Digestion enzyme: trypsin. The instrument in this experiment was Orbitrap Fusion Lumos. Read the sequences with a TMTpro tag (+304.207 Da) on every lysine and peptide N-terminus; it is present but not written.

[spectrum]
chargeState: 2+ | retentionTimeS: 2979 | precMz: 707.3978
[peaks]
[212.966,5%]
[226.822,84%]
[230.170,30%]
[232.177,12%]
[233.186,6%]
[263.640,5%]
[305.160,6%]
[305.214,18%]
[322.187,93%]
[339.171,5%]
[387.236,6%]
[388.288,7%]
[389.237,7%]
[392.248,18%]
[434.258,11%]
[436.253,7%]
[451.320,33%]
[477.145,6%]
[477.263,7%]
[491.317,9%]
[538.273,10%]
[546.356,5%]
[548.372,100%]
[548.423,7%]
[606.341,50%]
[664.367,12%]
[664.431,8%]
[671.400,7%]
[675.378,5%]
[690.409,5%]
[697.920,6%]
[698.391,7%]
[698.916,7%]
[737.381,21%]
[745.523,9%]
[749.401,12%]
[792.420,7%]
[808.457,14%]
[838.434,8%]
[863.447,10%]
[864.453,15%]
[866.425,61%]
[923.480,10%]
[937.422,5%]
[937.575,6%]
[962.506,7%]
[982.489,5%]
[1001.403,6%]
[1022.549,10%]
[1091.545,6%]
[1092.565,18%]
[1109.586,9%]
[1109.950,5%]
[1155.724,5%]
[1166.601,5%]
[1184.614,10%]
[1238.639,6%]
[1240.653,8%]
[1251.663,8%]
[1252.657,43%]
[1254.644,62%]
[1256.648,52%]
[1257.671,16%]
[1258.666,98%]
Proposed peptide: SVN(deam)MEPK
Confidence: high, 99%
Also possible: none in contention
Molecular formula: C49[13C]14H106N10[15N]4O19S
Precursor mass error: -1.4 ppm
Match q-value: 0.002
Observed mass: 1412.781 Da
Residues the ladder does not order: none
Interpreted peaks: 305.21 = intact tag, 392.25 = b1, 451.32 = y1, 491.32 = b2, 548.37 = y2, 606.34 = b3, 698.39 = prec-H2O^2+, 737.38 = b4, 808.46 = y4, 838.43 = a5, 866.43 = b5, 923.48 = y5, 1022.55 = y6